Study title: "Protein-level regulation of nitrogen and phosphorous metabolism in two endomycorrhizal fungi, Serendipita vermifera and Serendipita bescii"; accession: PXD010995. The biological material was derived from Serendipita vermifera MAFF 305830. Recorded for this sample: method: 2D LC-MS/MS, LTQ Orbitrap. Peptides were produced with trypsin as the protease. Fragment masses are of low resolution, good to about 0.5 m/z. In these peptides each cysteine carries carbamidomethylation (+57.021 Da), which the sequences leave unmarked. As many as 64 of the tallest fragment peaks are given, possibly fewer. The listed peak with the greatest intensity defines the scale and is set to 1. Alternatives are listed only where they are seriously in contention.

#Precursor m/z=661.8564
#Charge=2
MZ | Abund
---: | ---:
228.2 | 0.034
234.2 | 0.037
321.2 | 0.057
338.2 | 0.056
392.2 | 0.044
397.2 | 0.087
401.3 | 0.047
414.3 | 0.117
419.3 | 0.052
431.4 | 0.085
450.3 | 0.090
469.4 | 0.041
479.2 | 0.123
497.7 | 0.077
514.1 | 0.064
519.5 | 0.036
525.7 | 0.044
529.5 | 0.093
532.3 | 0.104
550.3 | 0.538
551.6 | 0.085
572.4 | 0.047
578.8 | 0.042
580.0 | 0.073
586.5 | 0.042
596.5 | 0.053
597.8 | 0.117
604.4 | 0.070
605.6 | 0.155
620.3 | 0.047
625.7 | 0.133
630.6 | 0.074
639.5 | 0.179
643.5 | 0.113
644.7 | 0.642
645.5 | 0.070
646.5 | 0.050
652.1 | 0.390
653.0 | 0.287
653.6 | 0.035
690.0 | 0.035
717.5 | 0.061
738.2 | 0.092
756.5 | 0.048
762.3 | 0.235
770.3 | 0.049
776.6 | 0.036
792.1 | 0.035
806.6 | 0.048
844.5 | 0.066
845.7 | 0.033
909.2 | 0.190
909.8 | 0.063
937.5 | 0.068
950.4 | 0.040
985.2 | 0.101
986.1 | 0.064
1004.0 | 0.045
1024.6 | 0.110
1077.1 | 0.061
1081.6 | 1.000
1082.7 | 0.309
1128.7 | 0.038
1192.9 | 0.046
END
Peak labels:
  234.2 y2 +SK
  321.2 y3 +S
  392.2 y4 +A
  479.2 y5 +S
  550.3 y6 +A
  762.3 y8 +VL
  909.2 y9 +F
  1024.6 y10 +D
  1081.6 y11 +G
  605.6 y12^2 +Q
  414.3 b4
  844.5 b8
  397.2 b4-NH3
  643.5 b6-NH3
  756.5 b7-NH3
  532.3 y6-H2O or y11-H2O^2
  1082.7 y11+i
Best candidate: LQGDFVLASASSK
Probability correct: 0.99
Chemical formula: C58H95N15O20 | Monoisotopic mass: 1321.6878 Da | Share of listed intensity explained: 45% | Cleavages seen: 10 of 12 | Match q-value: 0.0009 | Taxon: Serendipita vermifera